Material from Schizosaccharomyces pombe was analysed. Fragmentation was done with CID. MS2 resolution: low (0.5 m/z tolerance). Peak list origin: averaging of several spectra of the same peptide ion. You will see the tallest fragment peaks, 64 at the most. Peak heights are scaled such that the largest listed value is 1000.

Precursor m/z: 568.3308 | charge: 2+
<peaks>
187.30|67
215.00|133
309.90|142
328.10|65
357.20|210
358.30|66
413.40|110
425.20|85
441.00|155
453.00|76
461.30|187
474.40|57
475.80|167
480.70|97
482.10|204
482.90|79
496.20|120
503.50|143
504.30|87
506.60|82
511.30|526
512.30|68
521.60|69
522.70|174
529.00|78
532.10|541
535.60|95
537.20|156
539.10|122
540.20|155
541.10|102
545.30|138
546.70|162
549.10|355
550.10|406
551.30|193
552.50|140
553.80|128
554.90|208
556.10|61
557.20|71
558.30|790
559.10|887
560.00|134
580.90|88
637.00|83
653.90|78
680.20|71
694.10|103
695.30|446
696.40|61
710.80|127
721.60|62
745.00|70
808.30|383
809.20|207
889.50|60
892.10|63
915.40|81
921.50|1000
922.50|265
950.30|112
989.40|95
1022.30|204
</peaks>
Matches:
  ITLLNVGFMK, high
Elemental formula: C53H90N12O13S | Intensity explained: 39% | Taxon: Schizosaccharomyces pombe | Order not fixed by the main ion series: N5-V6, F8-M9
Fragment ions: b2 = 215.00; b3 = 328.10; y3 = 425.20; b4 = 441.00; y8++ = 461.30; y4 = 482.10; b5-H2O = 537.20; precursor-H2O++ = 559.10; y6 = 695.30; y6 isotope = 696.40; y7 = 808.30; y7 isotope = 809.20; y8 = 921.50; y8 isotope = 922.50; b9 = 989.40; y9 = 1022.30